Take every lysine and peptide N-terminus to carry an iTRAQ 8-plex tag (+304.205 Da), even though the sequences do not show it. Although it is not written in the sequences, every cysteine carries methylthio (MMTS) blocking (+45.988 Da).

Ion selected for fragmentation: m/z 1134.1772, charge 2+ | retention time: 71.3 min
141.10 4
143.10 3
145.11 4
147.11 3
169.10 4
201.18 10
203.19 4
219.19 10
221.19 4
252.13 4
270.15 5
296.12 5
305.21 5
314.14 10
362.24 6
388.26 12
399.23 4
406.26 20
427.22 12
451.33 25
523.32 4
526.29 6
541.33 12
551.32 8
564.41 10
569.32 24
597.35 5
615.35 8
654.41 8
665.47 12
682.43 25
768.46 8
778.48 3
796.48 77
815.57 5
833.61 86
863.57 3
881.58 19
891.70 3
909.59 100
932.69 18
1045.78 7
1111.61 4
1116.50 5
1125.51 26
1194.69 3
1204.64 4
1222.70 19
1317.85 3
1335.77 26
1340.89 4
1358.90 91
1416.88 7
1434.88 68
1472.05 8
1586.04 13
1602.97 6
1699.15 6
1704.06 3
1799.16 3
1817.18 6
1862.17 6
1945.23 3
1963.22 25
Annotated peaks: y1 +K (451.33); y2 +L (564.41); y3 +T (665.47); y5 +PA (833.61); y6 +V (932.69); y7 +I (1045.78); y7^2 (523.32); y10 +PSE (1358.90); y11 +L (1472.05); y12 +N (1586.04); y13 +L (1699.15); y14 +Y (1862.17); b1 +T (406.26); b2 +Y (569.32); b3 +L (682.43); b4 +N (796.48); b5 +L (909.59); b8 +PSE (1222.70); b9 +I (1335.77); b10 +V (1434.88); b12 +PA (1602.97); b13 +T (1704.06); b14 +L (1817.18); y5-H2O (815.57); y10-H2O (1340.89); b2-H2O (551.32); b4-H2O (778.48); b5-H2O (891.70); b8-H2O (1204.64); b9-H2O (1317.85); b10-H2O (1416.88); b14-H2O (1799.16); a2 (541.33); a3 (654.41); a4 (768.46); a5 (881.58); a8 (1194.69); p-H2O^2 (1125.51)
Peptide candidates: {"TYLNLPSEIVPATLK": 0.99}
PTMs: only the fixed ones; Elemental formula: C91[13C]14H175N23[15N]2O29; Calculated mass: 2266.3398 Da; Share of listed intensity explained: 82%; Backbone bonds with an ion: 11 of 14; Order not shown by the fragments: P6-E8, P11-A12

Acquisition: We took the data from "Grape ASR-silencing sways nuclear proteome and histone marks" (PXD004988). The sample comes from Vitis vinifera. Conditions of this sample: strain: 41B embryogenic cell line; material: nuclei of embryogenic suspension cells; medium: half-strength MS medium with glycerol, maltose and naphthoxyacetic acid; extract: NaCl fraction (nucleosolic proteins); itraq mix: wild type (4 channels) and VvMSA-RNAi (4 channels). Proteins were proteolysed with trypsin. Acquisition instrument: LTQ Orbitrap Velos. Expect fragment mass errors of up to 0.5 m/z.